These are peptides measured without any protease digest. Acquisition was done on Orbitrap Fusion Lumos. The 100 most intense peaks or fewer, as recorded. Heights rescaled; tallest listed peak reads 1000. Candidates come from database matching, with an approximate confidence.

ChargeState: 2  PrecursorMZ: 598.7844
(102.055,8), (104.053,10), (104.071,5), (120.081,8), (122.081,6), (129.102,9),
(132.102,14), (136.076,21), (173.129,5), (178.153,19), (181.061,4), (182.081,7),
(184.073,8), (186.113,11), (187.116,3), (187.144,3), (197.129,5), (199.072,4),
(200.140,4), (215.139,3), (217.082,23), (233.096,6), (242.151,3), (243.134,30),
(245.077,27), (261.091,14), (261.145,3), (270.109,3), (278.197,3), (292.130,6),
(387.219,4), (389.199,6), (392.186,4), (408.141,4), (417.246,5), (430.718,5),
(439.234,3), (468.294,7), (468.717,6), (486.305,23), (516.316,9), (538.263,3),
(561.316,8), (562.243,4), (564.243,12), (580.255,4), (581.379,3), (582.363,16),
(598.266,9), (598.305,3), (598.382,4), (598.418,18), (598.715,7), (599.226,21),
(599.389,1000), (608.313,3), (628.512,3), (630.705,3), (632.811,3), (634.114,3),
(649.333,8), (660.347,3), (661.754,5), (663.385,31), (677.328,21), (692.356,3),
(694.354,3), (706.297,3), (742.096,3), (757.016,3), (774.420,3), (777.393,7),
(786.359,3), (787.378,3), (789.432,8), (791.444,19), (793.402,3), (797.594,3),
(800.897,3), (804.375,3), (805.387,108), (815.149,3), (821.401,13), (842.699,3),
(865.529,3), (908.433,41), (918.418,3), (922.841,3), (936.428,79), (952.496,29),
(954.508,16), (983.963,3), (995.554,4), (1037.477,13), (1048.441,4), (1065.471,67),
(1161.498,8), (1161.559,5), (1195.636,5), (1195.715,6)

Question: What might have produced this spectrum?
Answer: DEYRIQMEL, near certain

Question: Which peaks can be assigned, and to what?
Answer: 102.06 (imm. E) | 104.05 (imm. M) | 132.10 (y1) | 136.08 (imm. Y) | 217.08 (a2) | 233.10 (internal-ME-CO) | 242.15 (internal-IQ) | 243.13 (y2-H2O) | 245.08 (b2) | 261.09 (internal-ME) | 261.15 (y2) | 392.19 (y3) | 408.14 (b3) | 468.72 (b7^2) | 561.32 (internal-YRIQ) | 564.24 (b4) | 649.33 (a5) | 677.33 (b5) | 777.39 (a6) | 787.38 (b6-H2O) | 789.43 (y6) | 805.39 (b6) | 908.43 (a7) | 918.42 (b7-H2O) | 936.43 (b7) | 952.50 (y7) | 1037.48 (a8) | 1048.44 (b8-NH3) | 1065.47 (b8)

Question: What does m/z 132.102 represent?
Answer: The peak at m/z 132.102 comes from y1, that is, the last residue (L), charge 1+.